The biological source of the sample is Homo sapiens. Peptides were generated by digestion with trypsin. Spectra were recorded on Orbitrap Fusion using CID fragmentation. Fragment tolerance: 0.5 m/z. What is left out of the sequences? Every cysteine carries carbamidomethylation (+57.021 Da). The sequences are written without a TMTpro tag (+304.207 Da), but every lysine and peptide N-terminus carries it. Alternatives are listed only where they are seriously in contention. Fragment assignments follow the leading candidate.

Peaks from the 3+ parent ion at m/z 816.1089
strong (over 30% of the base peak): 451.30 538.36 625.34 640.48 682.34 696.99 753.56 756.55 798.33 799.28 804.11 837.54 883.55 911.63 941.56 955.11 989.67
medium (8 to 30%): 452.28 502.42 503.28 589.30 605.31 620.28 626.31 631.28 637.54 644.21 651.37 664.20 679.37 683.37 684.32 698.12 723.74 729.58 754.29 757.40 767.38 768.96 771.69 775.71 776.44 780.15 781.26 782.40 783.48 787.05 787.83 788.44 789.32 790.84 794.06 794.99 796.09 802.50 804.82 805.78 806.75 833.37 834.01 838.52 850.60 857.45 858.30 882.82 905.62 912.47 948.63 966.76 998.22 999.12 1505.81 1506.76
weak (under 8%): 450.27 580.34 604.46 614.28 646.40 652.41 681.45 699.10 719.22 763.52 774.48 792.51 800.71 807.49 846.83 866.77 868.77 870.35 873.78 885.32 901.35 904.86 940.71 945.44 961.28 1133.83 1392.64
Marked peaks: y1 451.30, y2 538.36, y3 625.34, y4 682.34, y6 941.56, y13++ 870.35, b8++ 605.31, b9++ 640.48, b10 1392.64, b10++ 696.99, b11 1505.81, b11++ 753.56, b12++ 833.37, b14++ 911.63, b15++ 955.11, y5-H2O 763.52, b5-H2O 788.44, b9-H2O++ 631.28, b16-H2O++ 989.67, a4 679.37, b3 or y9++ 620.28, y1 isotope 452.28, y3 isotope 626.31, y4 isotope 683.37, b11 isotope 1506.76
Plausible peptides:
1. VDTSVSWEALICVGSSK (secure)
Mass error: -0.9 ppm
Backbone bonds with an ion: 10 of 16
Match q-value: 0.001
Protein match: A-kinase anchor protein 12 (AKAP12, Q02952)
Precursor neutral mass: 2445.305 Da
Residues the ladder does not order: V1-S4, V5-E8